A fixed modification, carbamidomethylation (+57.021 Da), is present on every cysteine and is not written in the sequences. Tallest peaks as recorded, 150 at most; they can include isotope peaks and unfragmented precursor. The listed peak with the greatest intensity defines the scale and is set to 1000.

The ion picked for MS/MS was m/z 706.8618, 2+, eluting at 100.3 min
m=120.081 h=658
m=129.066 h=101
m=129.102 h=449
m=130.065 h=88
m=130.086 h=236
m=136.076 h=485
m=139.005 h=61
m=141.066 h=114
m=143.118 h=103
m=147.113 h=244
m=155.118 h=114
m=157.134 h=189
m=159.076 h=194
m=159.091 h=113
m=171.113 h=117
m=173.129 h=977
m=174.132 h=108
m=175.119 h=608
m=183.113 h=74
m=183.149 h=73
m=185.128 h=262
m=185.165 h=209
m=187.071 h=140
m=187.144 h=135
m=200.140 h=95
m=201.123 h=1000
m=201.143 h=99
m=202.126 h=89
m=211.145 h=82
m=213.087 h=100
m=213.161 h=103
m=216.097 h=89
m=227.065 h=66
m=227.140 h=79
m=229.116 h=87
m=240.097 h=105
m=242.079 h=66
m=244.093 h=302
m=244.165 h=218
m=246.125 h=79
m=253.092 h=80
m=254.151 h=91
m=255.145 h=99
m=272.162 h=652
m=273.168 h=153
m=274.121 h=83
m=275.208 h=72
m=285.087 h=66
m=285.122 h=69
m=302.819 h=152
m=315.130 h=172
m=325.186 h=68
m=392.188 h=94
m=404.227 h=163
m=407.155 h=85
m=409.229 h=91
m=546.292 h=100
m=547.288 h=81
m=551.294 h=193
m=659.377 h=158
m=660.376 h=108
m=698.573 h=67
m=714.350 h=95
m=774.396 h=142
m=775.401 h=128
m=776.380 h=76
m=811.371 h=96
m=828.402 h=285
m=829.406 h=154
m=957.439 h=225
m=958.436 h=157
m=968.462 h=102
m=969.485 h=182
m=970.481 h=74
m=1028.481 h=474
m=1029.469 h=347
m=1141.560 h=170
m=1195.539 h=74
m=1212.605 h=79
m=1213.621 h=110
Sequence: SLALAENYFGATR
Confidence: 0.99
Monoisotopic mass: 1411.7096 Da | Precursor mass error: -0.4 ppm | Bonds covered: 9 of 12 | Organism: Proteus mirabilis | Measured neutral mass: 1411.709 Da | Residues whose order the peaks leave open: S1-L2, G10-T12
Matched peaks: imm. F 120.081; internal GA 129.066; imm. Y 136.076; internal LA-CO 157.134; a2 173.129; a2 M+1 174.132; y1 175.119; b2-H2O 183.113; internal LA 185.128; b2 201.123; b2 M+1 202.126; internal EN-CO 216.097; internal EN 244.093; a3 244.165; b3-H2O 254.151; b3 272.162; b3 M+1 273.168; internal AEN 315.130; y4 404.227; internal ENY 407.155; y5 551.294; y6 714.350; y7-NH3 811.371; y7 828.402; y7 M+1 829.406; y8 957.439; y8 M+1 958.436; y9 1028.481; y10 1141.560; y11 1212.605

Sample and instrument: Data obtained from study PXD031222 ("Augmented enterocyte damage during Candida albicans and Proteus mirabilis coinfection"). Species in the dataset: Candida albicans and Proteus mirabilis HI4320. Pellets were bead-beaten in SDS lysis buffer; supernatants were concentrated on C4 SPE. Proteins were reduced, alkylated, acetone-precipitated and digested with trypsin/LysC. Nano-LC on a 50 cm C18 column, positive ESI, Q Exactive HF data-dependent Top15 HCD, label-free. Experimental condition: strain: HI4320; medium: KBM cell culture medium; treatment: none (unconditioned medium); time: 5 h. Digestion: trypsin. MS/MS acquired on Q Exactive HF.